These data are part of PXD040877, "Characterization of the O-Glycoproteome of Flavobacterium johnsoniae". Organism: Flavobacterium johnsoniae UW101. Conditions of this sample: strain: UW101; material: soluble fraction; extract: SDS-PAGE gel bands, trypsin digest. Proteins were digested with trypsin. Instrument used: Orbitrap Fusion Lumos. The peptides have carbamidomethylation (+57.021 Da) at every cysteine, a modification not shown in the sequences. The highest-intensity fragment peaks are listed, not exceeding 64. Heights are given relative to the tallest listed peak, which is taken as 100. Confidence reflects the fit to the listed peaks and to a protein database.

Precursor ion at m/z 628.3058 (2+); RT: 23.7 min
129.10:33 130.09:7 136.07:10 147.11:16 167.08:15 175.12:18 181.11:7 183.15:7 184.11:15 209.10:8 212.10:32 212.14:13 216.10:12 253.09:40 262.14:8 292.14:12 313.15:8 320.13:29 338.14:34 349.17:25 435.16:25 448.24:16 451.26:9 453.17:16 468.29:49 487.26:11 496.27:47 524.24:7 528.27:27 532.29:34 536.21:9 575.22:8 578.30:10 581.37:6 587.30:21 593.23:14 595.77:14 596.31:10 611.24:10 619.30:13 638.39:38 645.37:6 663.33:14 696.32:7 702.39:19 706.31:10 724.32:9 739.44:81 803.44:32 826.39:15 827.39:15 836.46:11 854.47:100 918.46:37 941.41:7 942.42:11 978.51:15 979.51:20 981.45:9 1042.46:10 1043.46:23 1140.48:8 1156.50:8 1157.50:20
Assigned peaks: 854.47 is y8-CH4SO, 739.44 is y7-CH4SO, 468.29 is y4-CH4SO, 496.27 is y9-CH4SO(2+), 638.39 is y6-CH4SO, 918.46 is y8, 338.14 is b3, 532.29 is y4, 803.44 is y7, 320.13 is b3-H2O, 528.27 is y9(2+), 435.16 is b4-H2O, 702.39 is y6, 175.12 is y1, 453.17 is b4, 593.23 is b6-H2O, 619.30 is prec-H2O(2+), 706.31 is b7-H2O, 611.24 is b6, 596.31 is prec-CH4SO(2+), 724.32 is b7, 536.21 is b5-H2O, 696.32 is a7, 645.37 is y5, 581.37 is y5-CH4SO
Top candidate: EAHDTGLPIM(ox)R
Confidence: secure
Mods: oxidation on M10 | Share of listed intensity explained: 55% | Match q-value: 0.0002 | Protein: Candidate alpha-glycosidase Glycoside hydrolase family 31 (Fjoh_4430, A5FBI1) | Protein's organism: Flavobacterium johnsoniae | Precursor neutral mass: 1254.597 Da | Residues the ladder does not order: E1-A2, P8-M10